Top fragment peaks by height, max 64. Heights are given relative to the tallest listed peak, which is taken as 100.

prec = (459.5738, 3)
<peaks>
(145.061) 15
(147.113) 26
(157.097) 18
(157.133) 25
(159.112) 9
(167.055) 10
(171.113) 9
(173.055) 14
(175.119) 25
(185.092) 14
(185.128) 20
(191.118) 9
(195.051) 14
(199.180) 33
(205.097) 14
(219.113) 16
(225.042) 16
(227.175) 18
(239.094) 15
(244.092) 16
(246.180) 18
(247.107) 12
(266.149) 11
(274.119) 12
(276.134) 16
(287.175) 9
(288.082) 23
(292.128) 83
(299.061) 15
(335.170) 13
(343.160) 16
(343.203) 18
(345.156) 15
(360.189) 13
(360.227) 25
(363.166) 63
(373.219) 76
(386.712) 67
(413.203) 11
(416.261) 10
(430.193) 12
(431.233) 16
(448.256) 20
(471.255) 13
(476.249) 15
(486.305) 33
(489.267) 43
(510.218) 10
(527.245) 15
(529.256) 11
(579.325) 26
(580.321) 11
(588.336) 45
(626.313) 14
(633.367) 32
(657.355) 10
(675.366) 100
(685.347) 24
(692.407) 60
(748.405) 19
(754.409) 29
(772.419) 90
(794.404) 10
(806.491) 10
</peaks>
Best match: SGFALEPSVENVK
Match confidence: 0.99
PTMs: none | Formula: C61H97N15O21 | Precursor neutral mass: 1375.700 Da | Order not shown by the fragments: S1-G2
Fragment assignments:
- 147.11: y1
- 246.18: y2
- 360.23: y3
- 489.27: y4
- 588.34: y5
- 675.37: y6
- 772.42: y7
- 386.71: y7++
- 145.06: b2
- 292.13: b3
- 363.17: b4
- 476.25: b5
- 471.26: y4-H2O
- 657.36: y6-H2O
- 754.41: y7-H2O
- 274.12: b3-H2O
- 345.16: b4-H2O
- 335.17: a4
- 448.26: a5
- 157.10: PS-CO internal
- 157.13: AL-CO internal
- 185.09: PS internal
- 185.13: AL internal
- 191.12: FA-CO internal
- 205.10: GF internal
- 219.11: FA internal
- 244.09: EN internal
- 276.13: GFA internal
- 343.16: VEN internal
- 413.20: EPSV internal
- 430.19: SVEN internal
- 527.25: PSVEN internal
- 626.31: PSVENV internal

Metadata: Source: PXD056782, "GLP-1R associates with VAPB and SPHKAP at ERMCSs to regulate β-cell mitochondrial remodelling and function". The sample is from Rattus norvegicus. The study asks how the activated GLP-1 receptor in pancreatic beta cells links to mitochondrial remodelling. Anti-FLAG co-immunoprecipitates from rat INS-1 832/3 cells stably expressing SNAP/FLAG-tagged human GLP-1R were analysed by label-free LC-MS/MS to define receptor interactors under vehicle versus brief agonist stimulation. The sample: material: beta cell line (insulinoma cells); extract: anti-FLAG co-immunoprecipitate, on-bead tryptic digest. The sample was digested using trypsin. Acquired on Q Exactive with HCD.